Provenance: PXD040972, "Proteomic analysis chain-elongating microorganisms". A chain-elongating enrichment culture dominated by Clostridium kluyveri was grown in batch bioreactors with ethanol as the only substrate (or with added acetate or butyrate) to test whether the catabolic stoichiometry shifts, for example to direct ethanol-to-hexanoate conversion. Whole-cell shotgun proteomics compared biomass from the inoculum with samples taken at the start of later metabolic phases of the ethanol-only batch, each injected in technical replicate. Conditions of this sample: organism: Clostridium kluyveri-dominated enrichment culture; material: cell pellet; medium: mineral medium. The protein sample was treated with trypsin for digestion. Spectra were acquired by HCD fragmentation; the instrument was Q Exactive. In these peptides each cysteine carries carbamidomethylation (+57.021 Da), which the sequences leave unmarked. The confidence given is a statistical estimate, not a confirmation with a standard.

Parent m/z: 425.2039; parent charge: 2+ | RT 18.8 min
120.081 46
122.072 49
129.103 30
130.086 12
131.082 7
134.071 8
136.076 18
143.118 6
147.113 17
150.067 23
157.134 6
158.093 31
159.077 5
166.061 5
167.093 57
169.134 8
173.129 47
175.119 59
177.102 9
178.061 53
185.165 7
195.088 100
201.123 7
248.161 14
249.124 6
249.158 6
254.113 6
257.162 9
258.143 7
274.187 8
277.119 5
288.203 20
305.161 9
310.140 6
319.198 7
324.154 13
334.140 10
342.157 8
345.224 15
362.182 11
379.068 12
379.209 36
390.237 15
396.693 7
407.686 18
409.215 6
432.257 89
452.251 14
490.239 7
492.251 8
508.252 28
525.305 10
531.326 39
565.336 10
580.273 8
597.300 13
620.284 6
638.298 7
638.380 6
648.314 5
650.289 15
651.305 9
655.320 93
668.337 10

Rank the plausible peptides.
GHFEGFR
Probability correct: 98%

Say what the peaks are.
195.09 -> b(2), 655.32 -> y(5), 175.12 -> y(1), 167.09 -> a(2), 120.08 -> Imm-F, 379.21 -> y(3), 158.09 -> y(1)-NH3, 508.25 -> y(4), 362.18 -> y(3)-NH3, 334.14 -> FEG internal, 305.16 -> y(2)-NH3, 342.16 -> b(3), 638.30 -> y(5)-NH3, 396.69 -> y(6)^2, 490.24 -> y(4)-H2O, 249.12 -> FE-CO internal, 277.12 -> FE internal